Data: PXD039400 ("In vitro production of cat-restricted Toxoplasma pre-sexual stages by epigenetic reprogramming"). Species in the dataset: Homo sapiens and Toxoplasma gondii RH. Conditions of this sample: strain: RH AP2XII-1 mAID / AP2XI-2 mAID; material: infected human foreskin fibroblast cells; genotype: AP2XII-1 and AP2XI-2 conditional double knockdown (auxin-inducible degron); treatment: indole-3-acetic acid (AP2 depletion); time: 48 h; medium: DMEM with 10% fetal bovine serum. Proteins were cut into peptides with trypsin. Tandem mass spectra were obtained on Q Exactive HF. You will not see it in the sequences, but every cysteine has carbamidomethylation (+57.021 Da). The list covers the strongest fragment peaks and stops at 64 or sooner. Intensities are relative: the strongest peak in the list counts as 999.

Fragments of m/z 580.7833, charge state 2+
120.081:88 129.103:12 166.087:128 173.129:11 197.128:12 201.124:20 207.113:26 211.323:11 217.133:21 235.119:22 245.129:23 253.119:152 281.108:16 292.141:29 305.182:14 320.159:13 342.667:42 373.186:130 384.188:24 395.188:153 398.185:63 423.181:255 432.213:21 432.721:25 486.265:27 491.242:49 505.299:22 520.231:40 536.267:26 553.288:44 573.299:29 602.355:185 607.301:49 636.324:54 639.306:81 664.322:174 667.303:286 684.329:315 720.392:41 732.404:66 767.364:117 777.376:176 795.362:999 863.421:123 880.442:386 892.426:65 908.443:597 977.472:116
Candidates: {"MGPHPFQLSF": 0.99}
Modifications: none
Share of listed intensity explained: 63%
Backbone bonds with an ion: 6 of 9
From protein: Fructose-bisphosphate aldolase 1 (ald-1, Q8I8I2)
Location: 291-300
Taxon: Toxoplasma gondii
Precursor neutral mass: 1159.552 Da
Order not fixed by the main ion series: M1-H4
Annotation: y1 at 166.09; y2 at 253.12; b4 at 423.18; b5 at 520.23; b6 at 667.30; b7 at 795.36; b7++ at 398.19; b8 at 908.44; b9-H2O at 977.47; a4 at 395.19; a6 at 639.31; a7 at 767.36; internal LS-CO at 173.13; internal LS at 201.12; internal PF-CO at 217.13; internal PH at 235.12; internal PF at 245.13; internal GPH at 292.14; internal PFQ at 373.19; internal PFQLS at 573.30; internal PHPFQ at 607.30; F immonium at 120.08